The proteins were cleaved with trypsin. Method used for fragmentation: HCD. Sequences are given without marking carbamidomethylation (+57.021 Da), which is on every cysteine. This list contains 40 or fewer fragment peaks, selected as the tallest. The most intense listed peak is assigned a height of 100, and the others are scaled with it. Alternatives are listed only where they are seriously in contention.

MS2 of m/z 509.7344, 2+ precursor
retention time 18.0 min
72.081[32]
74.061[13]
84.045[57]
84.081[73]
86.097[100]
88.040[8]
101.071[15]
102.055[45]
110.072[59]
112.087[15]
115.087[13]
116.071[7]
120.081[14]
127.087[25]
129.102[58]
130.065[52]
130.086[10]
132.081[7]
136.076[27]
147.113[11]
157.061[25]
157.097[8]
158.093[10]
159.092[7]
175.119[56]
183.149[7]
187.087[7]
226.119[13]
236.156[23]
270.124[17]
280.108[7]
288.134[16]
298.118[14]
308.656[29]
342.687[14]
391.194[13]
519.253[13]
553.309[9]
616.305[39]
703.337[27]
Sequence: EWSPQTDR (firm)
Modifications: none
Formula: C43H63N13O16
Theoretical neutral mass: 1017.4516 Da
Error: +2.6 ppm
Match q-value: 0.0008
Precursor neutral mass: 1017.454 Da
Fragment matches: 175.12: y1+ | 391.19: y3+ | 519.25: y4+ | 616.31: y5+ | 308.66: y5++ | 703.34: y6+ | 158.09: y1-NH3+ | 298.12: b2-H2O+ | 102.06: a1+ | 288.13: a2+ | 74.06: Imm-T | 84.05: Imm-E-H2O | 88.04: Imm-D | 101.07: Imm-Q | 112.09: Imm-R-NH3 | 159.09: Imm-W